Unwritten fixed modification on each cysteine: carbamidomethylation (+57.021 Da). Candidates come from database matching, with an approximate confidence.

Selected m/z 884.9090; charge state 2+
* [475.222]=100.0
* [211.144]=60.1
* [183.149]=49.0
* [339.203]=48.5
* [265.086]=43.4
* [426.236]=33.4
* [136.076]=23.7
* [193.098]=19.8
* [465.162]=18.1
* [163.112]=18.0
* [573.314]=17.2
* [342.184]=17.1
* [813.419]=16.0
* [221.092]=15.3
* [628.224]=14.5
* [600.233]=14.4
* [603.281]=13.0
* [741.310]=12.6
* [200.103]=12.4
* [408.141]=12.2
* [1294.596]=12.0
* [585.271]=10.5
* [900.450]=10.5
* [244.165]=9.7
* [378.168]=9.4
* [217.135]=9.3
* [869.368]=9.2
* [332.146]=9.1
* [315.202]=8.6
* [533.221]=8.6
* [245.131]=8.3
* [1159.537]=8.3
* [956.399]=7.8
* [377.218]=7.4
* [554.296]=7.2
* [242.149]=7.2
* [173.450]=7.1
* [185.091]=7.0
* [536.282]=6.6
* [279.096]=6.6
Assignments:
y2+ +MD	265.086
y3+ +L	378.168
y4+ +P	475.222
y5+ +Q	603.281
y7+ +PL	813.419
y8+ +S	900.450
b2+ +GY	221.092
b4+ +ED	465.162
b5+ +Y	628.224
b6+ +L	741.310
b7+ +Q	869.368
b8+ +S	956.399
b11+ +PLQ	1294.596
y5-H2O+	585.271
a2+	193.098
a5+	600.233
int(PL-CO)	183.149
int(SP)	185.091
int(PL)	211.144
int(LQ)	242.149
int(LM)	245.131
int(DY)	279.096
int(PLQ)	339.203
int(PLM)	342.184
int(YED)	408.141
int(LQSP)	426.236
imm(Y)	136.076
Best match: GYEDYLQSPLQPLMD
Probability: 99%
Modified residues: none; Monoisotopic mass: 1767.8026 Da; Precursor mass error: +0.5 ppm; Explained intensity: 82%; Bonds covered: 10 of 14; Source protein: Protein arginine N-methyltransferase 5 (PRMT5, O14744); Peptide ends: one end was not made by the enzyme; Residues whose order the peaks leave open: G1-Y2, E3-D4, P9-L10, M14-D15

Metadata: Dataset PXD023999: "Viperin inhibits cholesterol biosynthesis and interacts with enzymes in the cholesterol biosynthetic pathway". organism=Homo sapiens. Sample conditions: strain: HEK293T; material: cells; genotype: 3x-FLAG-viperin overexpression; treatment: anti-FLAG pull-down; extract: anti-FLAG immunoprecipitation. Proteolytic enzyme: trypsin. Run on Orbitrap Fusion, fragmented with HCD.